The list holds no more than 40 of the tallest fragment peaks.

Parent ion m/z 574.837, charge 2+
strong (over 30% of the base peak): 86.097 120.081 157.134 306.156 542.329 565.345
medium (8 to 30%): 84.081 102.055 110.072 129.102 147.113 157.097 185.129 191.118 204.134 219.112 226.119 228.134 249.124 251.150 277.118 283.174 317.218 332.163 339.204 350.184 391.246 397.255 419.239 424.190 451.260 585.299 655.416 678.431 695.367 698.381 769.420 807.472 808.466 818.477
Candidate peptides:
#1 VGALLVQSFSK (almost certain)
Modifications: none; Formula: C53H89N13O15; Share of listed intensity explained: 29%; Cleavages seen: 5 of 10; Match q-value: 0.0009; Protein: Rho guanine nucleotide exchange factor 17 (Arhgef17, Q80U35); Protein positions: 1137-1147; Order taken from the database: V1-G2, V6-S10
Fragment ions:
120.081  imm F
86.097  imm L/I
129.102  a2
84.081  imm K-NH3
808.466  y7
228.134  b3
695.367  y6
157.097  b2
147.113  y1
Likely also present: NGKDLGLAFEIPAHIK, 3+, precursor 574.99. Ions: y3 397.255, y5 565.345, b6 585.299, y6 678.431, b7 698.381, b8 769.420, y7 807.472

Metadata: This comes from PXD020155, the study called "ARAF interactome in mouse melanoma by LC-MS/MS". Species of origin: Mus musculus. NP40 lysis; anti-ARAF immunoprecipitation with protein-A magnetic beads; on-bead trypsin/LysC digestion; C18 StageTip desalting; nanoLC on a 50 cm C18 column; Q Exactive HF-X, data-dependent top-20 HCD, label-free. Recorded for this sample: strain: NRAS-mutated mouse melanoma cells; material: cultured melanoma cells; medium: HAM F-12 with 10% fetal bovine serum; extract: anti-ARAF immunoprecipitation, on-bead tryptic digest. The proteins were cleaved with trypsin. Measured on Q Exactive HF-X (HCD).